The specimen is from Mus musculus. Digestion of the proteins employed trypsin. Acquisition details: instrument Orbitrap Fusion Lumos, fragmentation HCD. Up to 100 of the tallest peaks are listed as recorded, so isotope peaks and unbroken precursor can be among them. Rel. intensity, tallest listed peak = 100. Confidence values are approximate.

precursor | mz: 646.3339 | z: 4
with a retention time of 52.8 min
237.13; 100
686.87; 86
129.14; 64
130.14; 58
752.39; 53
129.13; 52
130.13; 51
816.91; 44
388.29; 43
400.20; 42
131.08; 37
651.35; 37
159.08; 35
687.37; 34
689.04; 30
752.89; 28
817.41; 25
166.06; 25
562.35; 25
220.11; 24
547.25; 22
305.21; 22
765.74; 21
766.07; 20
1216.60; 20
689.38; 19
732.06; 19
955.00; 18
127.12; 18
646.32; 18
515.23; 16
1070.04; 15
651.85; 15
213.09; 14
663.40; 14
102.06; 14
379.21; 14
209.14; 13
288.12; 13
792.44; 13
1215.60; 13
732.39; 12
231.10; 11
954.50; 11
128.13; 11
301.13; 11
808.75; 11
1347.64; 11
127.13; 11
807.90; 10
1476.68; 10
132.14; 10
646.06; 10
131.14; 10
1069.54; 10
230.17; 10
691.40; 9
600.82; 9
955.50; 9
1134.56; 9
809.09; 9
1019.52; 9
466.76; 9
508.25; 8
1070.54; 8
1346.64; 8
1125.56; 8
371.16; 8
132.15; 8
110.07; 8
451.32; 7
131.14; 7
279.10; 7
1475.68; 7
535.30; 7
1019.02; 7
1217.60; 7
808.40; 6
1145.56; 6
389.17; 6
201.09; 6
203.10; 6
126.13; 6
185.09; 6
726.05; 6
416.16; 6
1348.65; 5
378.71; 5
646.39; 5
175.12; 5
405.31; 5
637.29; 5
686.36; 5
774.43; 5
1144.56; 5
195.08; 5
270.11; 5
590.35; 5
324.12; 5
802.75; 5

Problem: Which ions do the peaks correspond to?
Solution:
- y1, 175.12
- y3, 379.21
- y4, 508.25
- y5, 637.29
- y6++, 535.30
- y7++, 600.82
- y8++, 651.35
- y9++, 686.87
- y10++, 752.39
- y11++, 816.91
- y12+++, 689.04
- y13+++, 732.06
- y14+++, 765.74
- y15+++, 808.75
- b2, 159.08
- b3, 288.12
- b4, 389.17
- y11-H2O++, 807.90
- b3-H2O, 270.11
- b4-H2O, 371.16
- b6-H2O++, 466.76
- internal TEK[TMTpro], 663.40
- internal EK[TMTpro]E, 691.40
- internal ETEK[TMTpro], 792.44
- imm. E, 102.06
- cleaved tag, 305.21
- reporter ion, 126.13
- reporter ion, 127.12
- reporter ion, 127.13
- reporter ion, 128.13
- reporter ion, 129.13
- reporter ion, 129.14
- reporter ion, 130.13
- reporter ion, 130.14
- reporter ion, 131.14
- reporter ion, 131.14
- reporter ion, 132.14
- reporter ion, 132.15
- y8++ isotope, 651.85
- y9++ isotope, 687.37
- y12+++ isotope, 689.38
- y13+++ isotope, 732.39
- y10++ isotope, 752.89
- y14+++ isotope, 766.07
- y11-H2O++ isotope, 808.40
- y15+++ isotope, 809.09
- y11++ isotope, 817.41

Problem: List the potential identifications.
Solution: SAETEK[TMTpro]EMATMK[TMTpro]EEFGR
Conf.: 99%

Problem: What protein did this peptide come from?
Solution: Myosin-7 (Myh7, Q91Z83), residues 842 to 858.

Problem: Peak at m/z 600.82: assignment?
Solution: m/z 600.82 = y7++; the last 7 residues (MKEEFGR), charge 2+.

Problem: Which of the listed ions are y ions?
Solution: y1, y3, y4, y5, y6, y7, y8, y9, y10, y11, y12, y13, y14 and y15.

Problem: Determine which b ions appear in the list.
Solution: b2, b3 and b4.